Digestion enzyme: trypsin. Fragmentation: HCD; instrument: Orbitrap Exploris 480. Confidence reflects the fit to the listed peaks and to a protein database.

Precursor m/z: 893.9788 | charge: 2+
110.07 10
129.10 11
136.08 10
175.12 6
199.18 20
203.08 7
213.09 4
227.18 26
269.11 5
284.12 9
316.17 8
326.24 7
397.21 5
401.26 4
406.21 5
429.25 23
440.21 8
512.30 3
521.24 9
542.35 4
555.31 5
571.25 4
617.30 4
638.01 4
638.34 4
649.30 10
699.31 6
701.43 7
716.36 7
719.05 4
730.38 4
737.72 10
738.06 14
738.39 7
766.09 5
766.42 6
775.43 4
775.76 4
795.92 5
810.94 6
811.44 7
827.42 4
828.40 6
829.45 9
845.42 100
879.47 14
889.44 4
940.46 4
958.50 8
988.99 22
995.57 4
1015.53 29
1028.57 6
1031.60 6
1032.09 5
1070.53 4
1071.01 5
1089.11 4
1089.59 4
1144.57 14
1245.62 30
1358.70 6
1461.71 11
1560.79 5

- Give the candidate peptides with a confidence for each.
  {"LIVCITEGIPVQDMQK": 0.99}

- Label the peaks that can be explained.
  406.21	y3
521.24	y4
649.30	y5
845.42	y7
958.50	y8
1015.53	y9
1144.57	y10
1245.62	y11
1358.70	y12
1461.71	y13
1560.79	y14
227.18	b2
326.24	b3
429.25	b4
829.45	b8
129.10	y1-H2O
828.40	y7-NH3
811.44	b8-H2O
199.18	a2
401.26	a4
203.08	int(VC)
316.17	int(IVC)
397.21	int(EGIP)
440.21	int(PVQD)
571.25	int(PVQDM)
699.31	int(PVQDMQ)

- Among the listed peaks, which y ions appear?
  y3, y4, y5, y7, y8, y9, y10, y11, y12, y13 and y14.

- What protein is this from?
  Succinate--CoA ligase [ADP-forming] subunit alpha (sucD, B2UMH4), residues 93 to 108.